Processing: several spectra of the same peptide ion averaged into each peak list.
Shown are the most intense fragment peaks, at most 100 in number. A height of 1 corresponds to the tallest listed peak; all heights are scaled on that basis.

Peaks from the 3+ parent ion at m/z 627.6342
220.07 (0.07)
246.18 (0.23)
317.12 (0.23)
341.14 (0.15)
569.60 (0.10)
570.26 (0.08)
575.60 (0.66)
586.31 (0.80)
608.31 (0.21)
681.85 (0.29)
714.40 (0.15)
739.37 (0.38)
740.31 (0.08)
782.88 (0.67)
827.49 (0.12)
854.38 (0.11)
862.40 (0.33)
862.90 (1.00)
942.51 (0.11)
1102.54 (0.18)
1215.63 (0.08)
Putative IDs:
1) GVC(+57.02)SN(+0.98)FLC(+57.02)DLKPGADVK	0.99
Molecular formula: C80H129N21O27S2 | Theoretical neutral mass: 1879.8808 Da | Bond coverage: 11 of 16
Peak annotations: 246.18: y2; 586.31: y6; 714.40: y7; 827.49: y8; 942.51: y9; 1102.54: y10; 1215.63: y11; 608.31: y11^2; 681.85: y12^2; 739.37: y13^2; 782.88: y14^2; 862.90: y15^2; 575.60: y15^3; 317.12: b3; 854.38: y15-17^2; 341.14: internal PGAD

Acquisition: Sample species: Zea mays. Fragmented using CID.